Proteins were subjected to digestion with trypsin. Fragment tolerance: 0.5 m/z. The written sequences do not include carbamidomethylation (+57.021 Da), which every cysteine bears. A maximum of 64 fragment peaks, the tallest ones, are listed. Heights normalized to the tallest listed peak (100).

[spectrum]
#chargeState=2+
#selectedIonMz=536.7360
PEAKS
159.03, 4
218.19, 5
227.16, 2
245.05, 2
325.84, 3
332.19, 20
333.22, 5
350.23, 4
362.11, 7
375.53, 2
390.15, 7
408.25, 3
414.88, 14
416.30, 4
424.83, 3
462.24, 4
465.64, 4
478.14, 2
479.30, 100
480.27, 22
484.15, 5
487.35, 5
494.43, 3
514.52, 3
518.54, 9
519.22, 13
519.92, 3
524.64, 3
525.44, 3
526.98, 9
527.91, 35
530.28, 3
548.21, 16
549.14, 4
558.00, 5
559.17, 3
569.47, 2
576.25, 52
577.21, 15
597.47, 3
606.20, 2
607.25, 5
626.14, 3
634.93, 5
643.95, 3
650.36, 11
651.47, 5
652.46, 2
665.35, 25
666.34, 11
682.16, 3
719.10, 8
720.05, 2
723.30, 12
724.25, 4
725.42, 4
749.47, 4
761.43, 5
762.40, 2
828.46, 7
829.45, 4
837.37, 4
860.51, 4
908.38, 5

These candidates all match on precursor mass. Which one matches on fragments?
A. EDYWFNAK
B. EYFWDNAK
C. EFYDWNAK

EDYWFNAK, listed as A. Per candidate, the matched b and y ions number 8 for A, 3 for B and 3 for C.

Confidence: 99%
Fragment assignments: imm W at 159.03, y2+ at 218.19, b2-H2O+ at 227.16, b2+ at 245.05, y3+ at 332.19, b3-H2O+ at 390.15, b3+ at 408.25, y6++ at 414.88, y4-NH3+ at 462.24, y4+ at 479.30, y4+ isotope at 480.27, p-H2O++ at 527.91, b4-H2O+ at 576.25, b4-H2O+ isotope at 577.21, y5+ at 665.35, y5+ isotope at 666.34, b5-H2O+ at 723.30, b5-H2O+ isotope at 724.25, y6+ at 828.46, y6+ isotope at 829.45, b6-H2O+ at 837.37, b7-H2O+ at 908.38